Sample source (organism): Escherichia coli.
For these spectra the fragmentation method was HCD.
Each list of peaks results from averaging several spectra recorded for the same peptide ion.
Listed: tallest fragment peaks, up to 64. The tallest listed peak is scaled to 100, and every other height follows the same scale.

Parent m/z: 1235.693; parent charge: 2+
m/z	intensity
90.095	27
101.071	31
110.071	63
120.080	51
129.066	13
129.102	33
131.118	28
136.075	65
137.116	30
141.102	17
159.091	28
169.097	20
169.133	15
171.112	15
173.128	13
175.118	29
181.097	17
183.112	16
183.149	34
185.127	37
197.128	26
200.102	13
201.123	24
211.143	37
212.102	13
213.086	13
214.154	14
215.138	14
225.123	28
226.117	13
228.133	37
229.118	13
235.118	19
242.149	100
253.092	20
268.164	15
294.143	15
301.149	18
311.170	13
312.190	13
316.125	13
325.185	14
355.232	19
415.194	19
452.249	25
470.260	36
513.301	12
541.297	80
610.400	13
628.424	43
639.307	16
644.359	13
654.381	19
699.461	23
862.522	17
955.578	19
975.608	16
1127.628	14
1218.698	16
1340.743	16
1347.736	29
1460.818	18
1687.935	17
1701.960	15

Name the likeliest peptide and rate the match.
LQINSNVLQIENELYAPIR[+10.0083]PK[+8.0142]
Posterior probability: 99%
Alternative assignments: none

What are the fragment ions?
imm. Q (101.071), imm. Y (136.075), y1-H2O (137.116), a2 (214.154), b2-NH3 (225.123), b2 (242.149), int. SNV (301.149), int. NSN (316.125), b3 (355.232), int. NSNV (415.194), b4-NH3 (452.249), y5 (628.424), y6 (699.461), y7 (862.522), y8 (975.608), y10 (1218.698), y11 (1347.736), y12 (1460.818), y14 (1701.960)